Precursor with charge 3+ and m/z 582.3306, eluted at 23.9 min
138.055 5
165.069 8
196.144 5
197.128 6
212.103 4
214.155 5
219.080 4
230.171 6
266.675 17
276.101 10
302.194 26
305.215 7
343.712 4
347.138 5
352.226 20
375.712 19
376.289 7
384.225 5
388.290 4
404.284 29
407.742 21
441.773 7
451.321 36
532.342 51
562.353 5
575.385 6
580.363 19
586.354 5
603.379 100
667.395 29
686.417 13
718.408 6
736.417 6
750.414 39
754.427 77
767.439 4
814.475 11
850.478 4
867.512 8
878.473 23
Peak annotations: {"451.32": "y_1", "580.36": "y_2", "667.40": "y_3", "754.43": "y_4", "867.51": "y_5", "404.28": "b_1", "532.34": "b_2", "603.38": "b_3", "750.41": "b_4", "878.47": "b_5", "562.35": "y_2-H2O", "736.42": "y_4-H2O", "850.48": "y_5-NH3", "586.35": "b_3-NH3", "686.42": "b_4-CH4SO", "814.48": "b_5-CH4SO", "376.29": "a_1", "575.39": "a_3", "219.08": "internal AM[+15.9949]", "276.10": "internal M[+15.9949]Q", "347.14": "internal QAM[+15.9949]", "305.22": "intact tag"}
Peptide call: [+304.2071]-VQAM[+15.9949]QISSEK[+304.2071] [0.99]
Calculated monoisotopic mass: 1743.9686 Da
Precursor error: +0.8 ppm
Share of listed intensity explained: 74%
Bonds covered: 9 of 9
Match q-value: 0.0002
From protein: Protein CDV3 homolog (CDV3, Q9UKY7)
Organism: Homo sapiens
Order not shown by the fragments: none

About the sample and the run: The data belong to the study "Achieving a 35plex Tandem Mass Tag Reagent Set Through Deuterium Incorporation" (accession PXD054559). The specimen is from Homo sapiens. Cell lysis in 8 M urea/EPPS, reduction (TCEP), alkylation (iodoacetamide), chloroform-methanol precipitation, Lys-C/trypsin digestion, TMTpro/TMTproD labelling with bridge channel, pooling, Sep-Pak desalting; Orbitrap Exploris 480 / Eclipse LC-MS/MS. Experimental condition: material: cells. Digested with trypsin. Peptide fragmentation: HCD.